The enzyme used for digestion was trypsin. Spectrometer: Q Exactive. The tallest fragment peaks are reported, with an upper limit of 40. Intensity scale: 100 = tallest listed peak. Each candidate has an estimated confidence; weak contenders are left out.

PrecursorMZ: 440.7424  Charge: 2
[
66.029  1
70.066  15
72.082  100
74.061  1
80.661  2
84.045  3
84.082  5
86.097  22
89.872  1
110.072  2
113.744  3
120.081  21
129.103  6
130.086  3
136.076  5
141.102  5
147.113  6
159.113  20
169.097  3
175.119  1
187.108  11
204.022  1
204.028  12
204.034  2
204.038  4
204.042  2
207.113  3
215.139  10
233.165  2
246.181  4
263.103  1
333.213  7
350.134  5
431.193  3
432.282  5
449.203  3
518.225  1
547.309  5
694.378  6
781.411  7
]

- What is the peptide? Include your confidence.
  {"VSFDVSVK": "99%"}

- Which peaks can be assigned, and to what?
  y1: 147.113
y2: 246.181
y3: 333.213
y4: 432.282
y5: 547.309
y6: 694.378
y7: 781.411
b2: 187.108
b4: 449.203
y1-H2O: 129.103
y1-NH3: 130.086
b2-H2O: 169.097
b4-H2O: 431.193
a2: 159.113
int FD: 263.103
int SFD: 350.134
Imm-V: 72.082
Imm-K-NH3: 84.082
Imm-F: 120.081

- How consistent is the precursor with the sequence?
  That is an error of +0.1 ppm, since the calculated m/z is 440.7424.